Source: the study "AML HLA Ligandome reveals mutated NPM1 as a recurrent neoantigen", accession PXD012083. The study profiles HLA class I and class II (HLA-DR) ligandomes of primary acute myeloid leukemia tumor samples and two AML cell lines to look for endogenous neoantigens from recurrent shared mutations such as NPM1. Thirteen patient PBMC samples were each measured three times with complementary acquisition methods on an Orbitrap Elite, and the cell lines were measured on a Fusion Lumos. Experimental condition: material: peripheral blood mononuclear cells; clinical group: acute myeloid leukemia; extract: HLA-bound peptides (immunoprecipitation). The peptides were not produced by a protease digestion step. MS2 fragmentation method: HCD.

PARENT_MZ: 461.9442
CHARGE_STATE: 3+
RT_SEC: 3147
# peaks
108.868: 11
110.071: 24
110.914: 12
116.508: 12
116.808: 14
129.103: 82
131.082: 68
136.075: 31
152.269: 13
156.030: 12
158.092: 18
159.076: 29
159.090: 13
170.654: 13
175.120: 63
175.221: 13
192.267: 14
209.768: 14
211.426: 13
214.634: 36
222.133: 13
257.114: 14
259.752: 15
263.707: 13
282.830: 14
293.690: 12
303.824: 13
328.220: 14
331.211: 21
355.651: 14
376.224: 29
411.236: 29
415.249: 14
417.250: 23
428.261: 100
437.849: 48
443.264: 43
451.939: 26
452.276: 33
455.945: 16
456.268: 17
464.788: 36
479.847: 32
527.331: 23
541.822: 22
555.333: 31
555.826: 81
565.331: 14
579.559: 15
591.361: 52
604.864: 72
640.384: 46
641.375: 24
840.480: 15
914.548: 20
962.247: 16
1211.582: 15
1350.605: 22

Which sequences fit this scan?
1. SAVRLRSSVPGVR (prob. 99%)

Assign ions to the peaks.
131.08 (a2+) | 158.09 (y1-NH3+) | 159.08 (b2+) | 175.12 (y1+) | 214.63 (y4++) | 331.21 (y3+) | 411.24 (y4-NH3+) | 428.26 (y4+) | 455.95 (precursor-H2O+++) | 456.27 (precursor-NH3+++) | 527.33 (b5+) | 555.33 (y10-NH3++) | 555.83 (b11++) | 604.86 (y11-NH3++) | 640.38 (y12-NH3++) | 840.48 (b8-NH3+)